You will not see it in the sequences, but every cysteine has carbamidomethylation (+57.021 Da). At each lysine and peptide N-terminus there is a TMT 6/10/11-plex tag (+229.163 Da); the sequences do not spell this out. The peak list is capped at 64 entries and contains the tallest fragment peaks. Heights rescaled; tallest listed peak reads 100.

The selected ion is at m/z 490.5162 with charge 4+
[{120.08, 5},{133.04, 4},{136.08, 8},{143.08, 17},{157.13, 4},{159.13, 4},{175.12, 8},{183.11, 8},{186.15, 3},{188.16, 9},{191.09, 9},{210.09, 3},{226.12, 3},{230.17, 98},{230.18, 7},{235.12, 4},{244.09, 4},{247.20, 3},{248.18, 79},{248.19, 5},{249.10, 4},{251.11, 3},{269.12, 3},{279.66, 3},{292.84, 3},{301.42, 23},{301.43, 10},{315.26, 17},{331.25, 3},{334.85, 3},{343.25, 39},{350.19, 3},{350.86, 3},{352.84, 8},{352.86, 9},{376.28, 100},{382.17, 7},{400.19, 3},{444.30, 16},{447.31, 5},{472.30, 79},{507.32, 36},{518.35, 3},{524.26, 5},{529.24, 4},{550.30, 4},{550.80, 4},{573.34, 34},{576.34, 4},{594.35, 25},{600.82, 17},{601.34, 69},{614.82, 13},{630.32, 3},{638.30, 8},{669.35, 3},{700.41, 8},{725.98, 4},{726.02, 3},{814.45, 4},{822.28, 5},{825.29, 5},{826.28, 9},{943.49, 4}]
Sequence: LEEVNEREHSMK
Assignment confidence: confident
Competing matches: none
Modified residues: only the fixed ones
Theoretical neutral mass: 1958.0297 Da
Intensity explained: 63%
Taxon: Mus musculus
Measured neutral mass: 1958.036 Da
Order not fixed by the main ion series: none
Matched peaks: 376.28 -> y1 | 507.32 -> y2 | 594.35 -> y3 | 630.32 -> y8^2+ | 343.25 -> b1 | 472.30 -> b2 | 601.34 -> b3 | 700.41 -> b4 | 814.45 -> b5 | 943.49 -> b6 | 550.30 -> b7^2+ | 614.82 -> b8^2+ | 576.34 -> y3-H2O | 315.26 -> a1 | 444.30 -> a2 | 573.34 -> a3 | 244.09 -> NE internal | 400.19 -> NER internal | 529.24 -> NERE internal | 230.17 -> whole tag | 550.80 -> b7^2+ 13C

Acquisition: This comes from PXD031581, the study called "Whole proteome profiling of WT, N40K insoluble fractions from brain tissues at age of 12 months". The sample is from Mus musculus. The protease used was trypsin. Instrument: Q Exactive HF (fragmentation by HCD).